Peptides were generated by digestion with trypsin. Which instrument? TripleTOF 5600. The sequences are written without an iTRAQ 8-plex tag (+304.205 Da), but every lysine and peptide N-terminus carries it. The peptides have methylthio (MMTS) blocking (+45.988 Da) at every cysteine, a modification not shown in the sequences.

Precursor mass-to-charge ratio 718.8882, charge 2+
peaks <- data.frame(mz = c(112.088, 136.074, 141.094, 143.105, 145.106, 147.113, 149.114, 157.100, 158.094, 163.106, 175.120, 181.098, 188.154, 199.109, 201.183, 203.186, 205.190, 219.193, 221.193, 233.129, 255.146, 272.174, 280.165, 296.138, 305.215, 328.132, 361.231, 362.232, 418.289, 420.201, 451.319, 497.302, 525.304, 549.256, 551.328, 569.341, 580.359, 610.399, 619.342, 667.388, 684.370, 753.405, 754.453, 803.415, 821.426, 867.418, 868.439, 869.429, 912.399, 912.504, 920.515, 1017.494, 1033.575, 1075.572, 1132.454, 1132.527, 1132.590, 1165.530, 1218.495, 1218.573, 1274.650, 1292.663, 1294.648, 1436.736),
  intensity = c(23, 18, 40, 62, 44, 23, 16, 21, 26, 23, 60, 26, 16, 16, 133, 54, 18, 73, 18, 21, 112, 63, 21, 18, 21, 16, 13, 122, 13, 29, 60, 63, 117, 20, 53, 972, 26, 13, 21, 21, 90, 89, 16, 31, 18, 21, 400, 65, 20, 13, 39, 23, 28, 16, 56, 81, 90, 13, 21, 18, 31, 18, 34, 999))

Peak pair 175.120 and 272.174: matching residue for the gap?
gap=97.054; residue=proline (P); residue mass=97.053

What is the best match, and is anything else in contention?
GYLDDPTVPR [99%]

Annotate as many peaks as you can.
[(569.34, "y5+"), (868.44, "b5+"), (362.23, "b1+"), (525.30, "b2+"), (255.15, "y2-NH3+"), (684.37, "y6+"), (753.41, "b4+"), (272.17, "y2+"), (497.30, "a2+"), (175.12, "y1+"), (551.33, "y5-H2O+"), (158.09, "y1-NH3+"), (181.10, "PT-H2O internal"), (112.09, "Imm-R-NH3"), (305.22, "tag ion"), (136.07, "Imm-Y"), (199.11, "PT internal")]

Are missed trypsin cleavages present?
There are none.

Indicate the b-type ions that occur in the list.
b1, b2, b4 and b5.

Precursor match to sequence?
m/z (calc) = 718.8880; error = +0.3 ppm.